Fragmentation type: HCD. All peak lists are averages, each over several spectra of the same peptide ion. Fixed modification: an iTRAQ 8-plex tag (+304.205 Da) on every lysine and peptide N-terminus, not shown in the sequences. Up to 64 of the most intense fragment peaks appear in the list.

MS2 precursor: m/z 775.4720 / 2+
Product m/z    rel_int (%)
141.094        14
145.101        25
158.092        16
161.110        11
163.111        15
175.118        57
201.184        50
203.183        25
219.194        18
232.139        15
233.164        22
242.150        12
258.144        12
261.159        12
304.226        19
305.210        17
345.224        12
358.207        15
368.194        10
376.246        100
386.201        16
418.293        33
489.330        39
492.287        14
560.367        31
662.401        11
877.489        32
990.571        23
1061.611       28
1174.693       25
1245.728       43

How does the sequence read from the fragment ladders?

Since the precursor at m/z 775.4720 has charge 2+, its neutral mass is 1548.929 Da.

y series, reading in from the C-terminus, initial value water plus a proton (19.018):
y1 175.118: +156.100 = R
y2 232.139: +57.021 = G
y3 345.224: +113.085 = L/I
y4 492.287: +147.063 = F
y6 662.401: +170.114 = possibly A + V, or G + L/I (order not shown)
y 877.489: +215.088 = possibly N + T, or Q + S (order not shown)
y 990.571: +113.082 = L/I
y 1061.611: +71.040 = A
y 1174.693: +113.082 = L/I
Difference between MH+ and the last y ion: 375.24 = A with the terminal +304.21

The b series goes from the N-terminus, and its starting value is a proton (1.007):
b1 376.246: +375.239 = A with the terminal +304.21
b2 489.330: +113.084 = L/I
b3 560.367: +71.037 = A

Sequence with mass gaps: ALAL[215.088 Da][170.114 Da]FLGR. L stands for leucine or isoleucine, which have the same mass.

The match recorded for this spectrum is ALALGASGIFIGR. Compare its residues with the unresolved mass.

- GAS: calculated 215.091, observed 215.088
- GI: calculated 170.106, observed 170.114
Whole peptide: calculated 1548.929 Da, measured 1548.929.

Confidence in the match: 99%
Explained peaks: 376.246 (b1), 175.118 (y1), 489.330 (b2), 877.489 (y9), 560.367 (b3), 1061.611 (y11), 1174.693 (y12), 990.571 (y10), 233.164 (int(IF-CO)), 305.210 (cleaved tag), 158.092 (y1-NH3), 232.139 (y2), 492.287 (y4), 258.144 (int(SGI)), 261.159 (int(IF)), 242.150 (int(ALG)), 345.224 (y3), 662.401 (y6)